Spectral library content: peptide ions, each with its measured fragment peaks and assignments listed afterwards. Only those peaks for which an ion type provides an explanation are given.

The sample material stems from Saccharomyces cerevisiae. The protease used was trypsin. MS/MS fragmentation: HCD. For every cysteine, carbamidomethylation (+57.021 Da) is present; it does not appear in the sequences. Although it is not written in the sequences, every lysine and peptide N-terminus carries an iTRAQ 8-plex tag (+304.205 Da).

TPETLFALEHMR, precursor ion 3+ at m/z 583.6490
158.092 4 y1-NH3
175.119 23 y1
191.118 6 internal FA-CO
199.108 4 internal PE-CO
219.112 6 internal FA
222.113 3 y3²⁺
227.102 8 internal PE
249.098 12 internal EH-H2O
267.109 13 internal EH
269.107 11 internal HM
289.132 7 y2-NH3
305.214 9 cleaved tag
306.159 10 y2
310.139 12 internal PET-H2O
328.150 5 internal PET
362.182 4 internal LEH-H2O
378.267 13 a1
380.193 10 internal LEH
398.149 4 internal EHM
406.262 100 b1
426.191 19 y3-NH3
443.218 32 y3
451.230 5 internal ALEH
555.235 4 y4-NH3
572.260 18 y4
604.362 10 a3
632.357 46 b3
668.319 4 y5-NH3
685.345 21 y5
705.410 8 a4
715.394 27 b4-H2O
733.405 33 b4
739.354 5 y6-NH3
756.381 37 y6
818.493 3 a5
828.476 6 b5-H2O
846.488 9 b5
886.424 3 y7-NH3
903.450 36 y7
1016.533 5 y8
Confidence in the match: near certain, 99%

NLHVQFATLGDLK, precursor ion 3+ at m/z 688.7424
187.144 4 internal TL-CO
209.140 2 internal HV-CO
215.139 2 internal TL
219.113 2 internal FA
228.134 5 internal VQ
237.134 2 internal HV
248.139 3 internal QF-CO
276.134 3 internal QF
305.214 10 cleaved tag
335.204 74 b3²⁺
347.170 2 internal QFA
365.194 2 internal HVQ
375.202 2 internal VQF
384.738 18 b4²⁺
391.262 4 a1
419.257 50 b1
448.767 31 b5²⁺
451.320 20 y1
504.346 22 a2
522.301 5 b6²⁺
532.341 100 b2
557.820 2 b7²⁺
564.403 16 y2
599.339 3 b8-H2O²⁺
641.405 15 a3
669.400 34 b3
679.430 4 y3
736.452 14 y4
740.473 2 a4
768.467 8 b4
849.535 6 y5
896.526 2 b5
950.580 3 y6
1021.620 3 y7
Confidence in the match: near certain, 99%

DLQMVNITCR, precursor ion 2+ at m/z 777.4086
158.092 11 y1-NH3
175.119 36 y1
305.214 15 cleaved tag
318.123 18 y2-NH3
329.182 6 internal NIT
335.150 14 y2
345.159 13 internal MVN
359.175 5 internal QMV
373.190 18 y6-NH3²⁺
419.171 15 y3-NH3
420.241 43 b1
436.197 13 y3
472.257 6 internal LQMV
473.218 6 internal QMVN
533.325 17 b2
549.281 10 y4
646.298 13 y5-NH3
661.384 48 b3
663.324 13 y5
762.393 11 y6
764.426 5 a4
792.424 34 b4
891.492 10 b5
893.433 12 y7
1005.532 10 b6
1134.574 100 y9
Confidence in the match: near certain, 99%